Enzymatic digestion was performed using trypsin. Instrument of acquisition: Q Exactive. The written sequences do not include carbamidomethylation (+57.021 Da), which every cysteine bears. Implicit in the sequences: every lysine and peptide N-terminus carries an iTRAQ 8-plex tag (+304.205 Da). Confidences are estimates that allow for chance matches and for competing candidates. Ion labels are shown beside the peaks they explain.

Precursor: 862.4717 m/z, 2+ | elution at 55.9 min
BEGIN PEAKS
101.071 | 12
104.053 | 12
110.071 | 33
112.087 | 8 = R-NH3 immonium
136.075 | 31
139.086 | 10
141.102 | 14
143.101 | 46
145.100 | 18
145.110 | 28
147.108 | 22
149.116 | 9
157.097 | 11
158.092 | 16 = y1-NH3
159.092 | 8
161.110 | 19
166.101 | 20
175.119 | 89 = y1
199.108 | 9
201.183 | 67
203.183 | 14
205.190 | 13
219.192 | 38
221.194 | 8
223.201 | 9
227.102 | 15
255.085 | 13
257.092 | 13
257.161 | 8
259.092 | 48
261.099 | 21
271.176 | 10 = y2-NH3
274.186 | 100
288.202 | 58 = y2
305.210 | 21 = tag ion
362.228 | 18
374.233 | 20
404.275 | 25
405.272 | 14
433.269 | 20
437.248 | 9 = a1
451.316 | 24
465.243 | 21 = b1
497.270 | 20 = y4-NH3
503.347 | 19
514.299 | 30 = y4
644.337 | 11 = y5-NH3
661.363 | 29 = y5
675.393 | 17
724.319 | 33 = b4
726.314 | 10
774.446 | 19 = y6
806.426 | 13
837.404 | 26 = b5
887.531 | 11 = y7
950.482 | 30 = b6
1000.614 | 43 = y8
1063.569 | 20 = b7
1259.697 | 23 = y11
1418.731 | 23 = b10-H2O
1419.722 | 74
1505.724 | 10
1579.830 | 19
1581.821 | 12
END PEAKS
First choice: CGSDLLIFPELR
How sure: high
Molecular formula: C70[13C]7H126N19[15N]O22S
Calculated monoisotopic mass: 1722.9281 Da
Error: +0.4 ppm
Explained intensity: 36%
Cleavages seen: 8 of 11
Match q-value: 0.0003
Source protein: Antiviral effector Mx3 (K9JYG6)
Position in protein: 364-375
Residues whose order the peaks leave open: G2-D4, P9-E10